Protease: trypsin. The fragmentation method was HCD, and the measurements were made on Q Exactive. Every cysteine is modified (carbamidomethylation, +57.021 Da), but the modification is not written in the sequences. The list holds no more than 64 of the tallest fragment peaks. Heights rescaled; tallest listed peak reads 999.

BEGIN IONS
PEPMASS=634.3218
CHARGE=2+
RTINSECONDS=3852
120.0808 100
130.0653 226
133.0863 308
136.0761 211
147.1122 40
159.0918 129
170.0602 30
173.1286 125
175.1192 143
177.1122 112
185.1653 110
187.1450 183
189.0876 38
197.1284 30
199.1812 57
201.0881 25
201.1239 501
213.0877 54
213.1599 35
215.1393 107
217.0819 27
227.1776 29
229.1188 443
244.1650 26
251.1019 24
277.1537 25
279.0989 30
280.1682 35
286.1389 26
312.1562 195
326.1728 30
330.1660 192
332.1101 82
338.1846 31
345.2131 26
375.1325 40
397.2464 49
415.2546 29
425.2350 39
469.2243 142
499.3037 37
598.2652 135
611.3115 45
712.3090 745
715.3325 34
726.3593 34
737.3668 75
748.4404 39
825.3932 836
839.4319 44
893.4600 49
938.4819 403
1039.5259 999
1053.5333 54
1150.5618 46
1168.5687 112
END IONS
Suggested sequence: VETLLNEMYR (very high)
Mods: none
Elemental formula: C55H90N14O18S
Intensity explained: 72%
Bonds covered: 9 of 9
Marked peaks: 1039.5259: y8; 825.3932: y6; 712.3090: y5; 201.1239: a2; 229.1188: b2; 938.4819: y7; 136.0761: immonium Y; 312.1562: b3-H2O; 330.1660: b3; 187.1450: int TL-CO; 175.1192: y1; 469.2243: y3; 598.2652: y4; 1168.5687: y9; 215.1393: int TL; 199.1812: int LL-CO; 1150.5618: y9-H2O; 375.1325: int NEM; 338.1846: y2; 197.1284: int TL-H2O; 227.1776: int LL